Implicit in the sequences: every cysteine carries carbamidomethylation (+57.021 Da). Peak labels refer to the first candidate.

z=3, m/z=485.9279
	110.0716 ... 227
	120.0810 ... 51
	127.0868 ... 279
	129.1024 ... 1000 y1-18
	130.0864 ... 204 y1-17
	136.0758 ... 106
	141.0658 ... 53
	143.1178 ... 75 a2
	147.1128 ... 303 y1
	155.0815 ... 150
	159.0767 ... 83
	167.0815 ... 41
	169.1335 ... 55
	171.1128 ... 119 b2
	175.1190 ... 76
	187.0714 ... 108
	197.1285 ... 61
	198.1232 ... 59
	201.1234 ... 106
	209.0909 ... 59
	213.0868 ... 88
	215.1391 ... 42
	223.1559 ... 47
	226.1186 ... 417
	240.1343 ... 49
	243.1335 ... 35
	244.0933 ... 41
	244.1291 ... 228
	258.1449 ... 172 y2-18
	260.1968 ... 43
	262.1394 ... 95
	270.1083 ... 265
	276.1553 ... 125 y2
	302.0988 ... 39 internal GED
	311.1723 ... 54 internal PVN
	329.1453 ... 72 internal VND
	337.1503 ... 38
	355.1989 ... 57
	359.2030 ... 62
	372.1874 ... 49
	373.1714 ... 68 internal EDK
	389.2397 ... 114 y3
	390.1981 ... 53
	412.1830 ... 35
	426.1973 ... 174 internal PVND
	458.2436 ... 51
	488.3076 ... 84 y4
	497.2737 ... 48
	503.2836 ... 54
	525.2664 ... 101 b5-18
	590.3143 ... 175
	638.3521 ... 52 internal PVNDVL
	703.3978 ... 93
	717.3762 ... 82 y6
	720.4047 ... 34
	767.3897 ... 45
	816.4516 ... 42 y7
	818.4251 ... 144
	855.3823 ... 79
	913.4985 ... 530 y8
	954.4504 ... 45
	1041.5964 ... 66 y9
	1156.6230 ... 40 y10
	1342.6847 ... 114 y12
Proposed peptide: IGEDKPVNDVLEK (firm, 99%)
Modifications: none; Calculated monoisotopic mass: 1454.7617 Da; Error: +0.1 ppm; Bonds covered: 11 of 12; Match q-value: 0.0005; Measured neutral mass: 1454.762 Da

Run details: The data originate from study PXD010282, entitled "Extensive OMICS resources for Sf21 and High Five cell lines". The study covers Spodoptera frugiperda and Trichoplusia ni. Sample details: strain: Sf21; material: cells; extract: tryptic peptides, high pH reversed-phase prefractionated; method: MaxQuant Andromeda peak list, HCD FTMS. The proteins underwent trypsin digestion. Fragments with a clear isotope pattern were recalculated as singly charged ions.